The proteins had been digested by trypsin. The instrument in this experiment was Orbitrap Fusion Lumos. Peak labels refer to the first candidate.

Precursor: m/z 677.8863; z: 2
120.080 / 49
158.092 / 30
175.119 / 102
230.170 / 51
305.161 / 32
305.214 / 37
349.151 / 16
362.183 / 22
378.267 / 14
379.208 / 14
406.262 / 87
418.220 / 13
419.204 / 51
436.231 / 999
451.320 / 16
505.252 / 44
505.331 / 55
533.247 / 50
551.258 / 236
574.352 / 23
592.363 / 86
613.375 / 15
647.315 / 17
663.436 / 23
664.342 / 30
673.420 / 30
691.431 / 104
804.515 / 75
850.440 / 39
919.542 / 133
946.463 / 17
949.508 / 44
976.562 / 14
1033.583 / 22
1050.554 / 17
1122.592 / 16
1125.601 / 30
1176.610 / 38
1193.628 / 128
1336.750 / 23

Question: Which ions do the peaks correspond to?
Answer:
175.119	y1+
379.208	y3+
436.231	y4+
551.258	y5+
664.342	y6+
850.440	y8+
949.508	y9+
406.262	b1+
505.331	b2+
592.363	b3+
691.431	b4+
804.515	b5+
919.542	b6+
976.562	b7+
1033.583	b8+
158.092	y1-NH3+
305.161	y2-NH3+
362.183	y3-NH3+
418.220	y4-H2O+
419.204	y4-NH3+
647.315	y6-NH3+
574.352	b3-H2O+
673.420	b4-H2O+
378.267	a1+
663.436	a4+
120.080	imm(F)
305.214	intact tag

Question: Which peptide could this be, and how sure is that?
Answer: [TMTpro]-TVSVLN[Deamidated]GGFR (0.99)

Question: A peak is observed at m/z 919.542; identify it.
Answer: m/z 919.542: b6+, the first 6 residues (TVSVLN), charge 1+.

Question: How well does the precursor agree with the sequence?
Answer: Expected m/z 677.8861; deviation +0.3 ppm.

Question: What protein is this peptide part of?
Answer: Thiosulfate sulfurtransferase (Tst, P52196), residues 123 to 132.

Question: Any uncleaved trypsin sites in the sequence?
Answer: The peptide contains none.